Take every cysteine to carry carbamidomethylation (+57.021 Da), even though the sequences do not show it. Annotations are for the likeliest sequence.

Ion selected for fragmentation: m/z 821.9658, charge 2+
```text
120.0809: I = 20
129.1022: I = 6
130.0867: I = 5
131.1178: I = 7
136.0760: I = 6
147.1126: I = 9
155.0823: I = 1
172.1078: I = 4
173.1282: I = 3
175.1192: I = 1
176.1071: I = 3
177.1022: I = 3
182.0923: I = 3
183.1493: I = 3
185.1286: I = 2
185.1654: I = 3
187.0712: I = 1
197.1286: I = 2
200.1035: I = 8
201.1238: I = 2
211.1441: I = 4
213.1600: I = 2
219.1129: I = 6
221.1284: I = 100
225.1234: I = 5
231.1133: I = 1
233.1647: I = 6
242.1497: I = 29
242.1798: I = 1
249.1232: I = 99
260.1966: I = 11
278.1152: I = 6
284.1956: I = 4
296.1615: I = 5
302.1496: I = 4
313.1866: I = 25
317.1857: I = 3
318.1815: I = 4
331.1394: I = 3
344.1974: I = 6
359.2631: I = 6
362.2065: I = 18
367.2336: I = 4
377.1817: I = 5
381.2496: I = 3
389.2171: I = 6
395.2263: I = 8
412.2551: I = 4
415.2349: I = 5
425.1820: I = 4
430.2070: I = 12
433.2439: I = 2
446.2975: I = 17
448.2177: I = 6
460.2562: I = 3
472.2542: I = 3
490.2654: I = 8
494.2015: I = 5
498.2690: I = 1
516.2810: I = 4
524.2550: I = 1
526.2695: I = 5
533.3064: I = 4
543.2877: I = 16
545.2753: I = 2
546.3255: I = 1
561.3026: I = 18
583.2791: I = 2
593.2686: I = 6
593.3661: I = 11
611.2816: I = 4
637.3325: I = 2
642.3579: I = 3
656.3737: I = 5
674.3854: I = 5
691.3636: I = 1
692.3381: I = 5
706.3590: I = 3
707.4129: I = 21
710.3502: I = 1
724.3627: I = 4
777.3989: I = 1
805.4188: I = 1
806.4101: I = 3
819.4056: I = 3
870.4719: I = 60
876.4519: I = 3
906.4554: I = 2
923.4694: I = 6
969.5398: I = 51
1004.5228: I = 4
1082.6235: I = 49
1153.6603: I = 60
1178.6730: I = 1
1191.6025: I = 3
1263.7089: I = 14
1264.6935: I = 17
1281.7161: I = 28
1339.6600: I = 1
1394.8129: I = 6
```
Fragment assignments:
147.11,y1 +K
260.20,y2 +L
359.26,y3 +V
446.30,y4 +S
593.37,y5 +F
707.41,y6 +N
870.47,y7 +Y
969.54,y8 +V
1082.62,y9 +L
1153.66,y10 +A
1281.72,y11 +Q
1394.81,y12 +I
249.12,b2 +TF
362.21,b3 +I
490.27,b4 +Q
561.30,b5 +A
674.39,b6 +L
129.10,y1-H2O
130.09,y1-NH3
533.31,y9-NH3²⁺
1263.71,y11-H2O
1264.69,y11-NH3
231.11,b2-H2O
344.20,b3-H2O
472.25,b4-H2O
543.29,b5-H2O
656.37,b6-H2O
221.13,a2
172.11,int QA-CO
185.13,int AL
185.17,int LV-CO
200.10,int QA
213.16,int LV
242.15,int IQ
278.12,int YN
284.20,int ALV
313.19,int IQA
377.18,int VYN
389.22,int FIQ
412.26,int QALV
425.18,int YNF
448.22,int NFSV
460.26,int FIQA
120.08,Imm-F
136.08,Imm-Y
Likeliest peptide: TFIQALVYNFSVLK - very strong
Theoretical neutral mass: 1641.9130 Da; Error: +2.4 ppm; Explained intensity: 81%; Bond coverage: 12 of 13; Protein match: Obg-like ATPase 1 (BJF96_g7614, A0A2J8BWH0); Species: Verticillium dahliae; Observed mass: 1641.917 Da; Order taken from the database: T1-F2

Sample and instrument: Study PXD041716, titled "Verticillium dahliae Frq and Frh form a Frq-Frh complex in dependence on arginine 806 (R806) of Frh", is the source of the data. organism=Verticillium dahliae JR2. Sample details: strain: JR2; material: mycelium; medium: simulated xylem medium; time: 2 days; extract: GFP pull-down eluate. enzyme=trypsin. Measurements were performed with Q Exactive HF as the instrument. Note that fragments of known charge are reported as if singly charged.